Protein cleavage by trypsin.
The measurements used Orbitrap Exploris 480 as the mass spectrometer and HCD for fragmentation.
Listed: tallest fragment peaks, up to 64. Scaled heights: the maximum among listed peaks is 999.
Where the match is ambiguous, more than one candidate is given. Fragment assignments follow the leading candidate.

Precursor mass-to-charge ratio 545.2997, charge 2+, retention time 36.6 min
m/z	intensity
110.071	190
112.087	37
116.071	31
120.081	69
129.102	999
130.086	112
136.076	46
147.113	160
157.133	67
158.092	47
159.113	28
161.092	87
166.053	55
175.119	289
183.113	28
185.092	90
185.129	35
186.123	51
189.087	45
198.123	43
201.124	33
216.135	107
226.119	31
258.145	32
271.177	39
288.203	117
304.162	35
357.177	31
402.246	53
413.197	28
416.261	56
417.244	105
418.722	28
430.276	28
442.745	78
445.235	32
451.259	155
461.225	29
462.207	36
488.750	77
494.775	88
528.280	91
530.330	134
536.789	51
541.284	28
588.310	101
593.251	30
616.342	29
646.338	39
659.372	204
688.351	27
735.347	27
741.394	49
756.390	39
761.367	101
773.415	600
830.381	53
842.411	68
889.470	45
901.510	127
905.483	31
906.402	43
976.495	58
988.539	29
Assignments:
immonium R-NH3 112.087
y1-NH3 158.092
a2 161.092
y1 175.119
b2 189.087
y2 304.162
int NEI 357.177
y3 417.244
y7-NH3++ 442.745
y7++ 451.259
y8++ 494.775
y4 530.330
p-NH3++ 536.789
y5 659.372
y6-NH3 756.390
y6 773.415
y7 901.510
y8 988.539
ID: TSKNEILER
How sure: high
PTMs: none
Formula: C45H80N14O17
Intensity explained: 38%
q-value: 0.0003
Neutral mass: 1088.585 Da
Residues whose order the peaks leave open: none